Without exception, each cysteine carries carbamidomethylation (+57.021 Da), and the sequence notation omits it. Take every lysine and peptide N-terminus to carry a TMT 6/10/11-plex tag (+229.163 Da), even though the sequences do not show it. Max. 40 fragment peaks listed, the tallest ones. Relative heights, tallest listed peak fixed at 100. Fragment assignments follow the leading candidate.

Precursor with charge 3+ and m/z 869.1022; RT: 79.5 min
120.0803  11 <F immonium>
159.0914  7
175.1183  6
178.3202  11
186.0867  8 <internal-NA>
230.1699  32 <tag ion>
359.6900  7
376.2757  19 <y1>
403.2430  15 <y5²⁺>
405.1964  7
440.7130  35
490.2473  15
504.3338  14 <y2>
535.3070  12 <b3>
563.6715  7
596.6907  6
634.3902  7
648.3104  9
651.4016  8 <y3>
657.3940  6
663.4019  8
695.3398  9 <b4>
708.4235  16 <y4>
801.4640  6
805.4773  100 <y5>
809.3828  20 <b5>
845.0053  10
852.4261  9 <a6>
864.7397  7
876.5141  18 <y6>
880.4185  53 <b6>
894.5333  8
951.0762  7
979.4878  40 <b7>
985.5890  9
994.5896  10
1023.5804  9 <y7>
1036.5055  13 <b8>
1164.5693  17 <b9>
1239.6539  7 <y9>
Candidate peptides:
1) YAACNAVGQMATDFAPGFQK (99%)
Modifications: only the fixed ones | Calculated monoisotopic mass: 2604.2871 Da | Explained intensity: 70% | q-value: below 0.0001 | Source protein: Importin-5 (IPO5, O00410) | Species: Homo sapiens | Measured neutral mass: 2604.285 Da

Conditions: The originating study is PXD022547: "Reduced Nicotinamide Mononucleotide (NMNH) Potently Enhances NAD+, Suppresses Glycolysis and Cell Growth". Sample origin: Homo sapiens. The study tests whether reduced nicotinamide mononucleotide (NMNH) raises NAD+ and NADH more strongly than NMN and how it affects glycolysis, the TCA cycle and cell growth. Proteomics of human cultured cells treated with NMNH or control used TMT sixplex labelling, so each run holds a mix of conditions, apparently split into HPLC fractions. Sample details: material: cultured cells. The peptides result from digestion with trypsin. The instrument was Orbitrap Fusion Lumos, and the fragmentation method was HCD.